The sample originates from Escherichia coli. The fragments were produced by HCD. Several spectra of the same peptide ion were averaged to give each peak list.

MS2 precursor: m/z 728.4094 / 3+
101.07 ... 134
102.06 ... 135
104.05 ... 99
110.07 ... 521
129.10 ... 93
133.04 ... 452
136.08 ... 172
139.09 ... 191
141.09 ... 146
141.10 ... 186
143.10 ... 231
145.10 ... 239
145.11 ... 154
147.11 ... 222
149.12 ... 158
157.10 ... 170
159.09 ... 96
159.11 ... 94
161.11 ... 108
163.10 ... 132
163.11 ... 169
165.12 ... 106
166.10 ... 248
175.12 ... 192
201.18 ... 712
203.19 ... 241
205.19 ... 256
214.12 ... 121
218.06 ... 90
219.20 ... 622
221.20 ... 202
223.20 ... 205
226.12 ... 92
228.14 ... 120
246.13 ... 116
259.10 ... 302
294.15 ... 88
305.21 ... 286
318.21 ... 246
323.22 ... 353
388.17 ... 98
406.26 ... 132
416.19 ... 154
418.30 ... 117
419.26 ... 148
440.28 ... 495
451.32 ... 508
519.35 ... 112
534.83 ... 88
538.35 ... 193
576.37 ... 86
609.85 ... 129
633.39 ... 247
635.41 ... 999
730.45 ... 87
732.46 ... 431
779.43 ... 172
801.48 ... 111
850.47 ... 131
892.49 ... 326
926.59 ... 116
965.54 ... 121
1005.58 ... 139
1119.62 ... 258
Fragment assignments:
133.04,imm C(cam)
214.12,int. GGV
228.14,int. LGG
305.21,whole tag
318.21,y3++
388.17,int. C[+57.0215]LN
406.26,b1+
451.32,y1+
519.35,b2+
538.35,y2+
576.37,b3+
633.39,b4+
635.41,y3+
732.46,b5+
892.49,b6+
965.54,y6+
1005.58,b7+
1119.62,b8+
Match: [+304.2054]-TLGGVC[+57.0215]LNVGC[+57.0215]IPSK[+304.2054] (99%)
Modified residues: an iTRAQ 8-plex tag on the N-terminus, carbamidomethylation on C6, carbamidomethylation on C11 and an iTRAQ 8-plex tag on K15
Protein: Dihydrolipoyl dehydrogenase (lpdA, P0A9P0)